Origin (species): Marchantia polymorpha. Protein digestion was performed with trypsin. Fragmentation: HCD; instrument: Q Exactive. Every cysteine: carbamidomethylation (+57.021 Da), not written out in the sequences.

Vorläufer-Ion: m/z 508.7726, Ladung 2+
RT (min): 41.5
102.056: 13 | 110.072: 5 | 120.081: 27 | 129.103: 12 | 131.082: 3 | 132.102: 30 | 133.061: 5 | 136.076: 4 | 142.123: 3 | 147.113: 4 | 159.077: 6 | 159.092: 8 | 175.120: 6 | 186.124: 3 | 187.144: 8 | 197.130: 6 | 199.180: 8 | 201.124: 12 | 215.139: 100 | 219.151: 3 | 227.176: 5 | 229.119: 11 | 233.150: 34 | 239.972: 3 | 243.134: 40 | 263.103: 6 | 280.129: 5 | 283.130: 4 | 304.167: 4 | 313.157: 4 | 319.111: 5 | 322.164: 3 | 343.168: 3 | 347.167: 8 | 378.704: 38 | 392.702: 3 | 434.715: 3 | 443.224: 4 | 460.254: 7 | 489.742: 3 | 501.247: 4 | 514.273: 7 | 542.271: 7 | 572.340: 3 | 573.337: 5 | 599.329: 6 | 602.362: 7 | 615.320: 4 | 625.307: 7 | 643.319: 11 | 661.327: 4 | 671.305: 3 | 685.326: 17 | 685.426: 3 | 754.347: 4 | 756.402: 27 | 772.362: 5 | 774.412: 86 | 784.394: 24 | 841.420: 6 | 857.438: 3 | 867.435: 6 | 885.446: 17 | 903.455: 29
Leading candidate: LEGDRNVTL [99%]
Calculated mass: 1015.5298 Da
Bonds covered: 6 of 8
Neutral mass: 1015.531 Da
Ions assigned: y1 (132.10), y2 (233.15), y5 (602.36), y7 (774.41), y8 (903.46), b2 (243.13), b6 (685.33), b6 2+ (343.17), b7 (784.39), b7 2+ (392.70), b8 (885.45), b8 2+ (443.22), y7-H2O (756.40), y7-H2O 2+ (378.70), b8-H2O (867.44), b8-NH3 2+ (434.72), a2 (215.14), internal VT (201.12), E immonium (102.06)